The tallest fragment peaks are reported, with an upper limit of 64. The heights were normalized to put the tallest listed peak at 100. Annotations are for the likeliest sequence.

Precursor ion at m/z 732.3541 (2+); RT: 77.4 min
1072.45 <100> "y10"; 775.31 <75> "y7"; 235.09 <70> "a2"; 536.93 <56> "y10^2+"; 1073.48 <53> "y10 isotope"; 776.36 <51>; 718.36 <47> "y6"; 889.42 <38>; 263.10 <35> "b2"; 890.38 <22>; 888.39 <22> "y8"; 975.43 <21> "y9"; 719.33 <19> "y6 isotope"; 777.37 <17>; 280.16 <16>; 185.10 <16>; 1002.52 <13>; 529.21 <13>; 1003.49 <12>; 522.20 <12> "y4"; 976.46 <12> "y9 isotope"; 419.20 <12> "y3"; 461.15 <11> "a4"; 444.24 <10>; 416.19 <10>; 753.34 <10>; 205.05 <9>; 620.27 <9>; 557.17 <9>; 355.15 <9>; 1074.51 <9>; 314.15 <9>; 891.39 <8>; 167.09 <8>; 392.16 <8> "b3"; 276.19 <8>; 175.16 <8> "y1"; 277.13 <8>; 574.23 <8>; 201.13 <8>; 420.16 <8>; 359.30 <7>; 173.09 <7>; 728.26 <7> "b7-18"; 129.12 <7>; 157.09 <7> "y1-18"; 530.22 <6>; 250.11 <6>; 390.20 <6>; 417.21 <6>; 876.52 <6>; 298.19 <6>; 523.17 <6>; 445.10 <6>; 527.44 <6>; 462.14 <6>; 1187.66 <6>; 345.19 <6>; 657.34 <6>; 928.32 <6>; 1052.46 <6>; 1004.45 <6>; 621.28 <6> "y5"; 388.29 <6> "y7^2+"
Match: DFEPSLGPVCPFR (confidence 99%)
Formula: C67H98N16O19S | Monoisotopic mass: 1462.6915 Da | Error: +1.5 ppm | Matched intensity: 56% | Cleavages seen: 10 of 12 | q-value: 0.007 | Source protein: Decorin (DCN, P07585) | Protein's organism: Homo sapiens | Measured neutral mass: 1462.694 Da | Residues the ladder does not order: D1-F2, P11-F12

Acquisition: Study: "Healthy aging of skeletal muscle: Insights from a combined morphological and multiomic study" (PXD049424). The analysed material came from Homo sapiens. Label-free proteomic profiling of healthy human skeletal muscle biopsies from two groups, to describe molecular differences in muscle under physiological conditions. The proteomes of the two groups were compared as part of a combined morphological, transcriptomic and proteomic study. Sample details: material: skeletal muscle biopsy; clinical group: healthy (no neuromuscular disorder); extract: whole tissue protein lysate, tryptic digest. Cleaved with trypsin. Acquisition details: instrument Orbitrap Fusion Lumos, fragmentation HCD. Expect fragment mass errors of up to 0.5 m/z.